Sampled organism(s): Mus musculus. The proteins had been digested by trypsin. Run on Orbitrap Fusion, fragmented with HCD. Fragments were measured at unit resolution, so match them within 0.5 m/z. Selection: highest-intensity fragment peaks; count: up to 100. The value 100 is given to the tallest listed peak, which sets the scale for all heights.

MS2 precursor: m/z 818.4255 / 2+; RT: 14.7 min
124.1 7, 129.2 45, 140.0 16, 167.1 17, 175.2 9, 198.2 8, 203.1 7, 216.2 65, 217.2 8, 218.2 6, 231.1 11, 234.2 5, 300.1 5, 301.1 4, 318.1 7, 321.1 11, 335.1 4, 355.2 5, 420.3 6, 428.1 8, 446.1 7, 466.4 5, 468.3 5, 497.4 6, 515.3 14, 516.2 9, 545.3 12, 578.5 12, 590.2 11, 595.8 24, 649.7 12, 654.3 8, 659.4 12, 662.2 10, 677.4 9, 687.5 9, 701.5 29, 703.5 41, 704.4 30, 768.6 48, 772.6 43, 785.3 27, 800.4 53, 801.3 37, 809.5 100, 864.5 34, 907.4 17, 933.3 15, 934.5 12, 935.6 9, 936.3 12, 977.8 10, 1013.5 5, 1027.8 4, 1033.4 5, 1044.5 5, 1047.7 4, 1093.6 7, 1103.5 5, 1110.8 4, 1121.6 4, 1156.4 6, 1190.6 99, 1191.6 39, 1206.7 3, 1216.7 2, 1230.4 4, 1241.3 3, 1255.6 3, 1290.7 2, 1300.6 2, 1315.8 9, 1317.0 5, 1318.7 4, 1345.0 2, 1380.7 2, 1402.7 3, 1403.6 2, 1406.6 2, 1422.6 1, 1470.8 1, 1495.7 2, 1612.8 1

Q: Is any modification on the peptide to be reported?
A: None to report.

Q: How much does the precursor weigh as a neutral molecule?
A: Neutral mass = 2 × (m/z − 1.00728) = 1634.836 Da.

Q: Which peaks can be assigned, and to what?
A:
234.2 y2
321.1 y3
420.3 y4
677.4 y6
907.4 y8
1093.6 y10
1190.6 y11
595.8 y11++
1318.7 y12
703.5 y13++
231.1 b2
318.1 b3
446.1 b4
1216.7 b11
1315.8 b12
1402.7 b13
129.2 y1-H2O
216.2 y2-H2O
659.4 y6-H2O
300.1 b3-H2O
428.1 b4-H2O
203.1 a2
515.3 a5
809.5 prec-H2O++
1191.6 y11 iso1
1403.6 b13 iso1

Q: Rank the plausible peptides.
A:
#1 TESKPSVTEKEVSSK (99%)

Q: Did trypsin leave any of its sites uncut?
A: 1 missed: after K10.

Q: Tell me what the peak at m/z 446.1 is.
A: For m/z 446.1, the assignment is b4: the first 4 residues (TESK), charge 1+.

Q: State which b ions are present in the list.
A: b2, b3, b4, b11, b12 and b13.

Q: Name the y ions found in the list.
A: y2, y3, y4, y6, y8, y10, y11, y12 and y13.